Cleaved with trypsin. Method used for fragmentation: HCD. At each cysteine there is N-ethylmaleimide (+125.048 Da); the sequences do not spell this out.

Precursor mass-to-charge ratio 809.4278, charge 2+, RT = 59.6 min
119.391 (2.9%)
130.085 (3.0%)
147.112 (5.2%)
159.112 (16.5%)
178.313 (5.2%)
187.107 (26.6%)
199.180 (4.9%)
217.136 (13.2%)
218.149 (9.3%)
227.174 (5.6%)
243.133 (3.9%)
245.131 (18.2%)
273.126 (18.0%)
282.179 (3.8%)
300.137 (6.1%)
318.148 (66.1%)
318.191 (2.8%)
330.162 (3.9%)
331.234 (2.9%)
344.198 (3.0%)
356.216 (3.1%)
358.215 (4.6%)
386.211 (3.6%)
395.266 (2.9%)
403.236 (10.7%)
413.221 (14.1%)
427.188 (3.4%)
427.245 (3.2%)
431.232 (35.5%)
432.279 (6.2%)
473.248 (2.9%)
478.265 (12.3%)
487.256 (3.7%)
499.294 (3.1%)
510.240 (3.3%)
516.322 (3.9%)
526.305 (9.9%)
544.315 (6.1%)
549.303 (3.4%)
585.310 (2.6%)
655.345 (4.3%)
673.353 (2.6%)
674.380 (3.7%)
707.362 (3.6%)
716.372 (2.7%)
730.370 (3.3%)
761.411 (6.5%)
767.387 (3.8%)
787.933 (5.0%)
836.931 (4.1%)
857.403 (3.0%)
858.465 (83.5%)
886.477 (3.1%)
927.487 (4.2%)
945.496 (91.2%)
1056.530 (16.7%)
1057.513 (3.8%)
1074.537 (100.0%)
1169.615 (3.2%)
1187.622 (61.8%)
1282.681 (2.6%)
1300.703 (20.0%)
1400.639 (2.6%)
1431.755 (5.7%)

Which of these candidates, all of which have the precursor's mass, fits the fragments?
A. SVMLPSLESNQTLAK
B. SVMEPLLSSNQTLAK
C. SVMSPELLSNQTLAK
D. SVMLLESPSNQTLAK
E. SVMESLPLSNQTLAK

Option D.

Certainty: secure
Assigned peaks: y1-NH3 at 130.085, y1 at 147.112, a2 at 159.112, b2 at 187.107, internal-LL-CO at 199.180, internal-ML-CO at 217.136, y2 at 218.149, internal-LL at 227.174, internal-LE at 243.133, internal-ML at 245.131, b3-H2O at 300.137, b3 at 318.148, internal-LES at 330.162, y3 at 331.234, internal-VML at 344.198, internal-LLE at 356.216, internal-MLL at 358.215, a4 at 403.236, b4-H2O at 413.221, internal-PSNQ at 427.188, b4 at 431.232, y4 at 432.279, y9^2+ at 473.248, internal-MLLE at 487.256, a5 at 516.322, b5-H2O at 526.305, b5 at 544.315, y11-H2O^2+ at 585.310, b6-H2O at 655.345, b6 at 673.353, y6 at 674.380, y13^2+ at 716.372, y7 at 761.411, y8 at 858.465, y9-H2O at 927.487, y9 at 945.496, y10-H2O at 1056.530, y10-NH3 at 1057.513, y10 at 1074.537, y11-H2O at 1169.615, y11 at 1187.622, y12 at 1300.703, y13 at 1431.755